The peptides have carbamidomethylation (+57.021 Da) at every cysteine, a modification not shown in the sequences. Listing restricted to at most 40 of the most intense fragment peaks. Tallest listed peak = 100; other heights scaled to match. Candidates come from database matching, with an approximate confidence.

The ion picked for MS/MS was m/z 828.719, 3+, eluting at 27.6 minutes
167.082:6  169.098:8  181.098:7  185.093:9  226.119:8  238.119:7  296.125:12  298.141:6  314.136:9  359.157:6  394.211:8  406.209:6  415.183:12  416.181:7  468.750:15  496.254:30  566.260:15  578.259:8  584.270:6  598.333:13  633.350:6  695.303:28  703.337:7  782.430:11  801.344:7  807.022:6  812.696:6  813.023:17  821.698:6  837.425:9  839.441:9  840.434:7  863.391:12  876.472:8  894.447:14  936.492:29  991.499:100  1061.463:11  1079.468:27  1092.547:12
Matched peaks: 167.082 (int(SP-H2O)), 169.098 (b2), 185.093 (int(SP)), 226.119 (b3), 296.125 (int(ESP-H2O)), 298.141 (int(EPA)), 314.136 (int(ESP)), 359.157 (y4), 394.211 (b5), 415.183 (int(PSET)), 416.181 (y5), 496.254 (y11²⁺), 566.260 (b7), 584.270 (y7), 695.303 (b8), 703.337 (y15²⁺), 837.425 (y9), 863.391 (b10), 894.447 (y10), 991.499 (y11), 1061.463 (b12-H2O), 1079.468 (b12), 1092.547 (y12)
Likeliest peptide: PAGPAGDEPAESPSETPGPRPAGPAGD, probability 99%
Modifications: none; Molecular formula: C104H158N30O41; Calculated monoisotopic mass: 2483.1201 Da; Bond coverage: 14 of 26; Protein match: Opioid growth factor receptor (OGFR, Q9NZT2); Neutral mass: 2483.135 Da

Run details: Biological source: Homo sapiens. Dissociation method: HCD.